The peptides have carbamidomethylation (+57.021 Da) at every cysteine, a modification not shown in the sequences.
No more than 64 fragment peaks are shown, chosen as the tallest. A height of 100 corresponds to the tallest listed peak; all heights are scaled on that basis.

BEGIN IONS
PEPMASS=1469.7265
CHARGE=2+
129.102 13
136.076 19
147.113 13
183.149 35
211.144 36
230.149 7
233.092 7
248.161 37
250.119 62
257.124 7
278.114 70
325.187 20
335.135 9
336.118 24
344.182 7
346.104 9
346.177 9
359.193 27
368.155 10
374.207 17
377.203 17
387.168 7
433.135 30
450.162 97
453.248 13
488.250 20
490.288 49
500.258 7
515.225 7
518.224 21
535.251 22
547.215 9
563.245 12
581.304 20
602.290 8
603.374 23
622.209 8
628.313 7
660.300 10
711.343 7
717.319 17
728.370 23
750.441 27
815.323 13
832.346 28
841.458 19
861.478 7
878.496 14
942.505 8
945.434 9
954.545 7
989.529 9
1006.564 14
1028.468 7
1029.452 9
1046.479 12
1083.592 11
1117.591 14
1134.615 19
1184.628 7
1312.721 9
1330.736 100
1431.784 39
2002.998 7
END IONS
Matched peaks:
147.113	y1
248.161	y2
377.203	y3
490.288	y4
603.374	y5
750.441	y6
878.496	y7
1006.564	y8
1134.615	y9
1330.736	y11
1431.784	y12
2002.998	y17
278.114	b2
335.135	b3
450.162	b4
563.245	b5
660.300	b6
129.102	y1-H2O
230.149	y2-H2O
359.193	y3-H2O
861.478	y7-NH3
989.529	y8-NH3
1117.591	y9-NH3
1312.721	y11-H2O
433.135	b4-NH3
250.119	a2
535.251	a5
183.149	IP-CO internal
211.144	IP internal
257.124	QQ internal
325.187	PVQ internal
336.118	YGD internal
344.182	LET internal
374.207	PIY internal
453.248	PVQQ internal
488.250	PIYN internal
581.304	PVQQQ internal
602.290	PIYNN internal
717.319	PIYNND internal
728.370	PVQQQF internal
136.076	Y immonium
Top candidate: NYGDIPIYNNDDITPVQQQFILETK
Assignment confidence: 99%
Not ruled out: nothing close
Elemental formula: C132H200N32O44
Monoisotopic mass: 2937.4396 Da
Matched intensity: 81%
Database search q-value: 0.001
Neutral mass: 2937.438 Da

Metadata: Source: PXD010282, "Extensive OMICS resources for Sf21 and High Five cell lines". Species listed for the study: Spodoptera frugiperda and Trichoplusia ni. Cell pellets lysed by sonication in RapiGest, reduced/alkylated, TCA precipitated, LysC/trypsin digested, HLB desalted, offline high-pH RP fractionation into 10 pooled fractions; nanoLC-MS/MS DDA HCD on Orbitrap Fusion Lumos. The sample: strain: Sf21; material: cells; extract: tryptic peptides, high pH reversed-phase prefractionated; method: MaxQuant Andromeda peak list, HCD FTMS. Proteins were subjected to digestion with trypsin. Note that fragments of known charge are reported as if singly charged.